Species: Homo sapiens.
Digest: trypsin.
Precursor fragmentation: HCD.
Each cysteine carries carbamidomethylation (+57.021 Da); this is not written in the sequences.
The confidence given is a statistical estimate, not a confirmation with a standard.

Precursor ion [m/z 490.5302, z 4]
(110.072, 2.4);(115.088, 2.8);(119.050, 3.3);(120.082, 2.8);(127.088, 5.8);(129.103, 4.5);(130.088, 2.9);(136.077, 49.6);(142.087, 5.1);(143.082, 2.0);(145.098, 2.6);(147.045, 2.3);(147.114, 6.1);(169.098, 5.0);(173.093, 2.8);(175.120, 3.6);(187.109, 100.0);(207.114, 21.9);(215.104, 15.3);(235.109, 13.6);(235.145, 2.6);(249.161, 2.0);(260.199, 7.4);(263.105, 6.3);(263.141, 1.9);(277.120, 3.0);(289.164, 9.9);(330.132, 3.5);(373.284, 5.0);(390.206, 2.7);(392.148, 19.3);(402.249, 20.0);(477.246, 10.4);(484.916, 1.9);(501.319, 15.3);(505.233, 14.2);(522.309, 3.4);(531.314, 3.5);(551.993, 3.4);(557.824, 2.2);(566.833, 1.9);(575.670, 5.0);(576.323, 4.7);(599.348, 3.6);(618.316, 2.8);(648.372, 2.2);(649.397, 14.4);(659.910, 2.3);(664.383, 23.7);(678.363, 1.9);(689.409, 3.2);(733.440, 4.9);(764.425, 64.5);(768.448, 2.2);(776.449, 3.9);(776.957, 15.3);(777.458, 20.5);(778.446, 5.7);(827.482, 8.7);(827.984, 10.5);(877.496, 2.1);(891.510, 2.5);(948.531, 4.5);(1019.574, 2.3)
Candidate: YAATSFLRGSKIYVLGGR (99%)
Modified residues: none
Chemical formula: C90H143N25O24
Calculated monoisotopic mass: 1958.0738 Da
Precursor error: +9.1 ppm
Intensity explained: 39%
Backbone bonds with an ion: 11 of 17
Observed mass: 1958.092 Da
Stretches of unproven order: L7-I12
Peaks accounted for: 175.12: y1+, 289.16: y3+, 402.25: y4+, 501.32: y5+, 664.38: y6+, 659.91: y12++, 733.44: y13++, 776.96: y14++, 827.48: y15++, 551.99: y15+++, 575.67: y16+++, 599.35: y17+++, 235.11: b2+, 768.45: y14-NH3++, 207.11: a2+, 120.08: imm. F, 136.08: imm. Y, 777.46: y14++ isotope, 827.98: y15++ isotope